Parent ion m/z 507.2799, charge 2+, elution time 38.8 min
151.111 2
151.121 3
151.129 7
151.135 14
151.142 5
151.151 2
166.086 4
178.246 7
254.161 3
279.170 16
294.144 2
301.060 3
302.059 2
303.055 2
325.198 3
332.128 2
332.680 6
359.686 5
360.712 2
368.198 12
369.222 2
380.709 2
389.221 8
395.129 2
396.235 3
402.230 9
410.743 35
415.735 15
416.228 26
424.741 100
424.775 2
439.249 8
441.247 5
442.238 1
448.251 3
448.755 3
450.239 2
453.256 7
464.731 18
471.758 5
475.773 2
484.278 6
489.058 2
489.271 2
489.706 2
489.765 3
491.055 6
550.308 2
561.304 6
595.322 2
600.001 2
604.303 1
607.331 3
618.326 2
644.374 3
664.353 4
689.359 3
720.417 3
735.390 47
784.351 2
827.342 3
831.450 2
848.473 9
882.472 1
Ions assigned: 166.086 y1, 279.170 y2, 561.304 y5, 618.326 y6, 689.359 y7, 471.758 y9++, 325.198 b3, 396.235 b4, 453.256 b5, 550.308 b6, 607.331 b7, 735.390 b8, 368.198 b8++, 848.473 b9, 424.741 b9++, 389.221 y3-H2O, 359.686 b8-NH3++, 831.450 b9-NH3, 415.735 b9-H2O++, 416.228 b9-NH3++, 254.161 int PR
Top candidate: APRAGPGQLF
Reliability: almost certain
PTMs: none
Formula: C46H72N14O12
Theoretical neutral mass: 1012.5454 Da
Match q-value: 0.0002
Measured neutral mass: 1012.545 Da
Order taken from the database: P2-R3

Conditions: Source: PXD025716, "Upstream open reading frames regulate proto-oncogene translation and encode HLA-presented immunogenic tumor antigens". In terms of species, the sample is from Homo sapiens. Conditions of this sample: material: CD34-enriched hematopoietic progenitor cells from mobilized blood; clinical group: benign (no hematological malignancy); extract: HLA class I peptides (W6/32 immunoaffinity); method: nano-LC-MS/MS, Orbitrap Fusion Lumos, CID, positive. Digestion enzyme: none used. Fragmentation | CID.